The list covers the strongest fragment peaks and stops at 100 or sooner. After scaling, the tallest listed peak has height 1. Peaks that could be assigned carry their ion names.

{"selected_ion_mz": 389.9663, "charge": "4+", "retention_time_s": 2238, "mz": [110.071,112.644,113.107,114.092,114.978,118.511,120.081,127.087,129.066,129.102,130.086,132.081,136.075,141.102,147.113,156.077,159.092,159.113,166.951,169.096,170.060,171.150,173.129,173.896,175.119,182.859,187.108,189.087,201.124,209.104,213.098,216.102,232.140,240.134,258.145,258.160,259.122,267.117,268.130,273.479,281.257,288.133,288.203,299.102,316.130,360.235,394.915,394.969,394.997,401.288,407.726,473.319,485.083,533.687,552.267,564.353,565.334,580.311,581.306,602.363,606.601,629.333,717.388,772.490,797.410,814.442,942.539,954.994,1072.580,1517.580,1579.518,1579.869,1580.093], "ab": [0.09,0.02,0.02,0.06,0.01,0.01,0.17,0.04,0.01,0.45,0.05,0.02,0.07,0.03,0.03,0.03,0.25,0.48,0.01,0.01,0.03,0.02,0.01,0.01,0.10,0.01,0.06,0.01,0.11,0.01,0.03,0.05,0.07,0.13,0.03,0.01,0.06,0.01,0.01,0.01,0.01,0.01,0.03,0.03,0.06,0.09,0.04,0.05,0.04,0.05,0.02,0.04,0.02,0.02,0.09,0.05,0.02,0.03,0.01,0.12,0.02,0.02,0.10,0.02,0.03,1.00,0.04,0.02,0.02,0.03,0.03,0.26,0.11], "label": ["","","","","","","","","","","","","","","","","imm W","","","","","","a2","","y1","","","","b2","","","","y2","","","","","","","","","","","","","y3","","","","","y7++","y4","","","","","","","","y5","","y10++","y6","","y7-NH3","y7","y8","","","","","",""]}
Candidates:
1) LSVWEKPDELKGR (0.99)
PTMs: none | Mass error: +0.2 ppm | Intensity explained: 39% | Neutral mass: 1555.836 Da | Order not shown by the fragments: L1-S2, W4-E5

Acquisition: Taxon: Schistosoma mansoni. The sample: material: esophageal fragment; time: adult, 45 days after mouse infection. The proteins were cleaved with trypsin.